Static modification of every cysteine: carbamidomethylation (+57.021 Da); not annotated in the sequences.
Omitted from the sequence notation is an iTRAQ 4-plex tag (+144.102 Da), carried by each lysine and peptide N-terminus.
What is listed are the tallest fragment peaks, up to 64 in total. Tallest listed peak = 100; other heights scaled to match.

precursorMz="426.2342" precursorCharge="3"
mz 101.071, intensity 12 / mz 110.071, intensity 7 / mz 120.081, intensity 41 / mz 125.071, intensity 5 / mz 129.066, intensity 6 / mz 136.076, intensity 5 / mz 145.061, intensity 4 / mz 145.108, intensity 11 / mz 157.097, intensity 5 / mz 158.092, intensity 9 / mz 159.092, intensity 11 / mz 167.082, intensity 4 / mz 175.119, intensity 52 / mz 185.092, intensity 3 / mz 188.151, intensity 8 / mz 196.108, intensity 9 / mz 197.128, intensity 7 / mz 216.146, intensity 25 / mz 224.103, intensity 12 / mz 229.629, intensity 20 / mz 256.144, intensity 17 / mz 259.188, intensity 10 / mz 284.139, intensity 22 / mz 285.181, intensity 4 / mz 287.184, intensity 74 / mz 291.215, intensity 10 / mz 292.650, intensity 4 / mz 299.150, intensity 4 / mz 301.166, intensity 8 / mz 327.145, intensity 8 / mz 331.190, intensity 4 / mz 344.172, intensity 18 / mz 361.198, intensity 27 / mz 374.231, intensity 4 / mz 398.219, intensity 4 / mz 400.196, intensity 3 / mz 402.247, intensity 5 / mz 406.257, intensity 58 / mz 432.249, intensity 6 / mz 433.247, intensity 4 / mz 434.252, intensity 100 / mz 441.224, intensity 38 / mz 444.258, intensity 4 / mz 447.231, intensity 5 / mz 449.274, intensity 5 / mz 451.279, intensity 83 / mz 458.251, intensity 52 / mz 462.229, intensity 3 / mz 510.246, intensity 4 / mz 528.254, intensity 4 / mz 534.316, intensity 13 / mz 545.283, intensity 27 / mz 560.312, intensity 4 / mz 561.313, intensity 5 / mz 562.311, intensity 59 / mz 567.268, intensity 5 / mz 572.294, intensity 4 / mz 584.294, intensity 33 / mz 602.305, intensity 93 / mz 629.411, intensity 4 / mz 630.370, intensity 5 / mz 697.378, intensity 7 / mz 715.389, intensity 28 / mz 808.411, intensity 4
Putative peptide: AAFQLGSPWR
Posterior probability: 99%
Modifications: only the fixed ones
Mass error: -3.0 ppm
Intensity explained: 78%
Backbone bonds with an ion: 9 of 9
Protein match: Aldehyde dehydrogenase, mitochondrial (Aldh2, P47738)
Protein positions: 87-96
Precursor neutral mass: 1275.681 Da
Order not fixed by the main ion series: none
Assigned peaks: 434.252 -> b3, 602.305 -> y5, 287.184 -> b2, 562.311 -> b4, 406.257 -> a3, 458.251 -> y3, 175.119 -> y1, 120.081 -> imm(F), 441.224 -> y3-NH3, 584.294 -> y5-H2O, 715.389 -> y6, 361.198 -> y2, 545.283 -> y4, 216.146 -> b1, 284.139 -> int PW, 229.629 -> y3^2, 344.172 -> y2-NH3, 256.144 -> int PW-CO, 534.316 -> a4, 101.071 -> imm(Q), 145.108 -> tag ion, 159.092 -> imm(W), 259.188 -> a2, 158.092 -> y1-NH3, 188.151 -> a1, 697.378 -> y6-H2O, 157.097 -> int SP-CO, 528.254 -> y4-NH3, 145.061 -> int GS, 167.082 -> int SP-H2O, 292.650 -> y5-H2O^2, 185.092 -> int SP

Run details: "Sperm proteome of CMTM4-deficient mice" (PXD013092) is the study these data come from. The biological material was derived from Mus musculus. The digest was prepared with trypsin. Instrument used: Q Exactive.